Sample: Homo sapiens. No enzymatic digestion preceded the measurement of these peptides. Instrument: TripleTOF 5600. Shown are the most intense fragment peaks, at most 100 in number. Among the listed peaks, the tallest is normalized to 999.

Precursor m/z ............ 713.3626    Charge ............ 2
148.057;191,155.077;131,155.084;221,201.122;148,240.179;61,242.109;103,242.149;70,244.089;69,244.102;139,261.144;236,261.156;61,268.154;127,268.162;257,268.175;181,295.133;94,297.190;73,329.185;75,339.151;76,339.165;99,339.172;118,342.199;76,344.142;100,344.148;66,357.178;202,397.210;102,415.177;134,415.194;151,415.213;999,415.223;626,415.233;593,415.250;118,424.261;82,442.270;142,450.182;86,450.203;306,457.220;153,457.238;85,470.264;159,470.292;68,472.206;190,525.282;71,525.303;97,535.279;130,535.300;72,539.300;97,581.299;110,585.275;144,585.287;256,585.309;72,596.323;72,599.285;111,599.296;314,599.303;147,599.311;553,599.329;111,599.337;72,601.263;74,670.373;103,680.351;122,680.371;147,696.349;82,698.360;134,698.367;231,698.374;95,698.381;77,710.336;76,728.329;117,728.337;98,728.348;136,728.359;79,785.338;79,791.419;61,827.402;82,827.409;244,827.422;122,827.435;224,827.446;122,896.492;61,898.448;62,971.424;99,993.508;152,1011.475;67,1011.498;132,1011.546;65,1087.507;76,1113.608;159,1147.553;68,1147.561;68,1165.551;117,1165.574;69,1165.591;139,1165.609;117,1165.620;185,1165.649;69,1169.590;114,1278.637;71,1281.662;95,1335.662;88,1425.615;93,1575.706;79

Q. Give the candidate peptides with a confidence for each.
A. LDLDAGLEPSPGLE (99%)

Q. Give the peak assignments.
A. y1 (148.06), a2 (201.12), SPG internal (242.11), AGL internal (242.15), DAG internal (244.09), y2 (261.14), PGL internal (268.16), PSPG internal (339.17), b3 (342.20), DLD internal (344.14), LDAG internal (357.18), y4-H2O (397.21), DLDA internal (415.18), y4 (415.22), b4 (457.24), y6-H2O (581.30), b6 (585.29), y6 (599.30), a7 (670.37), b7-H2O (680.37), b7 (698.37), y7-H2O (710.34), y7 (728.35), b8 (827.41), y9 (898.45), b10-H2O (993.51), b10 (1011.50), b12-H2O (1147.56), b12 (1165.57), b13 (1278.64)

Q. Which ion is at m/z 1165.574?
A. The m/z 1165.574 peak is b12, meaning the first 12 residues (LDLDAGLEPSPG), charge 1+.

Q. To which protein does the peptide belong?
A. Interleukin-21 receptor (IL21R, Q9HBE5), residues 402 to 415.

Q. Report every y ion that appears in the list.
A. y1, y2, y4, y6, y7 and y9.

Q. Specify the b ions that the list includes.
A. b3, b4, b6, b7, b8, b10, b12 and b13.